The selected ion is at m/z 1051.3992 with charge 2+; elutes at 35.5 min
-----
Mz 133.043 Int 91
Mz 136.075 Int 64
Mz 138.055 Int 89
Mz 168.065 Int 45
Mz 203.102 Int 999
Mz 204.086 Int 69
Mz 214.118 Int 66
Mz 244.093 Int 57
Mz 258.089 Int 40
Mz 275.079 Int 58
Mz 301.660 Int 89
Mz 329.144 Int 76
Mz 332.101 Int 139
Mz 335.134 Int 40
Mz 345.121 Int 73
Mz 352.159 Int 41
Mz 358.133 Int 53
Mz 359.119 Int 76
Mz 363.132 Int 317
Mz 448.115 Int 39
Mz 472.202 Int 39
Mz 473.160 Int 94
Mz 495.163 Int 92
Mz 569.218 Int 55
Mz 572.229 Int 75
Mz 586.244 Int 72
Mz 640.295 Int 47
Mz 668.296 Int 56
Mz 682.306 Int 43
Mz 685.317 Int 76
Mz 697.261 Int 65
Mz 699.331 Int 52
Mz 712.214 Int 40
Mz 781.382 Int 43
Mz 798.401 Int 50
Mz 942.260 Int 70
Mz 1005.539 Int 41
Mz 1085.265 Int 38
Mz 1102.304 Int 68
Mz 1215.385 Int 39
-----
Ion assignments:
ion	m/z
y2 +PS	203.102
y3 +C[Carbamidomethyl]	363.132
y6 +YGN	697.261
b2 +VN	214.118
b3 +D	329.144
b5 +QD	572.229
b6 +L	685.317
b7 +L	798.401
y3-H2O	345.121
int DQ	244.093
int C[Carbamidomethyl]P	258.089
int NC[Carbamidomethyl]	275.079
int GNC[Carbamidomethyl]	332.101
int YGN	335.134
int NDQ	358.133
int DQD	359.119
int C[Carbamidomethyl]DDG	448.115
int DQDL	472.202
int NDQD	473.160
int C[Carbamidomethyl]YGN	495.163
imm(C(cam))	133.043
imm(Y)	136.075
Possible identities:
* VNDQDLLC[Carbamidomethyl]DDGC[Carbamidomethyl]YGNC[Carbamidomethyl]PS 0.90
Formula: C82H124N24O35S3
Monoisotopic mass: 2100.7823 Da
Mass error: +0.7 ppm
Bond coverage: 8 of 17
Protein: Mucin-2 (Fcgbpl1, E9PVG8)
Location: 226-243
Species: Mus musculus
Observed mass: 2100.784 Da
Residues the ladder does not order: V1-N2, Q4-D5, C8-C12, Y13-N15, P17-S18

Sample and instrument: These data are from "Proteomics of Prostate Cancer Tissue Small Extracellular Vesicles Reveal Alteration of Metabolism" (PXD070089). This sample is of Mus musculus origin. Recorded for this sample: material: prostate tissue small extracellular vesicles; extract: ultracentrifugation with iodixanol density cushion. Enzyme used for proteolysis: trypsin. Tandem mass spectra were obtained on Q Exactive HF by means of HCD fragmentation.